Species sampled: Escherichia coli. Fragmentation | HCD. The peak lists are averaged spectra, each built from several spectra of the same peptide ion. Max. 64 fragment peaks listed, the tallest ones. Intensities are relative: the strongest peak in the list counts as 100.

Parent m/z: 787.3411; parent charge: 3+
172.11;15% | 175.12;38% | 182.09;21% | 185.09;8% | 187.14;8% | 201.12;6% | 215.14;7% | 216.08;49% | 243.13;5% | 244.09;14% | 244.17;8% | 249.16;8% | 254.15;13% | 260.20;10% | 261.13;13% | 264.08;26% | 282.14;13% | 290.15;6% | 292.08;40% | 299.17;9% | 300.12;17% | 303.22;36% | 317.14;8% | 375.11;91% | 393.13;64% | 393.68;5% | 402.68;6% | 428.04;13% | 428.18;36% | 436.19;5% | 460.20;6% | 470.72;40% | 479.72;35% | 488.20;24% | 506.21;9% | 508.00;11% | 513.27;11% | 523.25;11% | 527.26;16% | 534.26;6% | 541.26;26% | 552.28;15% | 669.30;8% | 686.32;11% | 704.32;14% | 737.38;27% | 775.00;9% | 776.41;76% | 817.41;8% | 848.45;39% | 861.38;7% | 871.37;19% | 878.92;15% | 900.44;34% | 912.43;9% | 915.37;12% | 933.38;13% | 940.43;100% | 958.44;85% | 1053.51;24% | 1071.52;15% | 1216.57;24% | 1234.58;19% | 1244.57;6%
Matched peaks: y1 +R = 175.12 | y2 +D = 290.15 | y4 +YV = 552.28 | y6++ +HD = 402.68 | y7 +G = 861.38 | y8 +P = 958.44 | y8++ = 479.72 | y9 +L = 1071.52 | y10 +Y = 1234.58 | b2 +C[+57.0215]M = 292.08 | b3 +T = 393.13 | b4 +I = 506.21 | y4-H2O = 534.26 | y6-H2O++ = 393.68 | y8-H2O = 940.43 | y8-H2O++ = 470.72 | y9-H2O = 1053.51 | y9-H2O++ = 527.26 | y10-H2O = 1216.57 | y15-H3PO4++ = 878.92 | b3-H2O = 375.11 | b4-H2O = 488.20 | b8-H3PO4 = 915.37 | a2 = 264.08 | internal-TI-CO = 187.14 | internal-TI = 215.14 | internal-DQ = 244.09 | internal-PGHDYV = 669.30
First choice: C[+57.0215]MTIPS[+79.9663]DQLYLPGHDYVDR
ID confidence: fairly confident
Runners-up: C[+57.0215]MTIPSDQLY[+79.9663]LPGHDYVDR - doubtful
The peaks do not settle the modification site.
PTMs: carbamidomethylation on C1 and phosphorylation on S6
Chemical formula: C99H151N26O35PS2
Monoisotopic mass: 2359.0014 Da
Bond coverage: 11 of 18
Protein: Fructose-bisphosphate aldolase class 1 (fbaB, P0A991)
Protein positions: 20-38
Organism: Escherichia coli
Order not fixed by the main ion series: C1-M2, P5-L9, H14-D15, Y16-V17